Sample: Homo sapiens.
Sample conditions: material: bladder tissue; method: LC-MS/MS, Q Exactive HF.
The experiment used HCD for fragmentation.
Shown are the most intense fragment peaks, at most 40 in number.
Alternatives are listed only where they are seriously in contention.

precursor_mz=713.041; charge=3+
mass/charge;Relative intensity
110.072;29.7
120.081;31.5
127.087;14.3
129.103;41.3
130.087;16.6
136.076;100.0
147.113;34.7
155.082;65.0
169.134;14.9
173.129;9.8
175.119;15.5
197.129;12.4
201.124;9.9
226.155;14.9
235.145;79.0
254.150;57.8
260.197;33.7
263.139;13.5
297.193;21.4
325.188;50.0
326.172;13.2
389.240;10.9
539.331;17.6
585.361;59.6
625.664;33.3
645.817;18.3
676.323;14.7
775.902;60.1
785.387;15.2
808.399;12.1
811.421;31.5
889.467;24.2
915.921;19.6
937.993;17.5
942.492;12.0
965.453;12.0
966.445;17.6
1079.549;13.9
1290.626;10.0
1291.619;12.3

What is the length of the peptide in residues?
19 residues long.

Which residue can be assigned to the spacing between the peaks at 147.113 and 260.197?
Spacing 113.084 -> leucine or isoleucine (L/I), residue mass 113.084.

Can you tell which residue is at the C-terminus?
K (lysine).

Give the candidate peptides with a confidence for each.
YVPGVAPINFHQNDPVEIK
Certainty: 99%
Competing matches: none

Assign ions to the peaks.
y1 147.113, y2 260.197, y3 389.240, y5 585.361, y8 942.492, y9 1079.549, y13++ 775.902, y14++ 811.421, y16++ 889.467, y17++ 937.993, y17+++ 625.664, b2 263.139, y1-H2O 129.103, y1-NH3 130.087, a2 235.145, PG-CO internal 127.087, PG internal 155.082, VP-CO internal 169.134, VP internal 197.129, VPG internal 254.150, PIN internal 325.188, PVE internal 326.172, immonium H 110.072, immonium F 120.081, immonium Y 136.076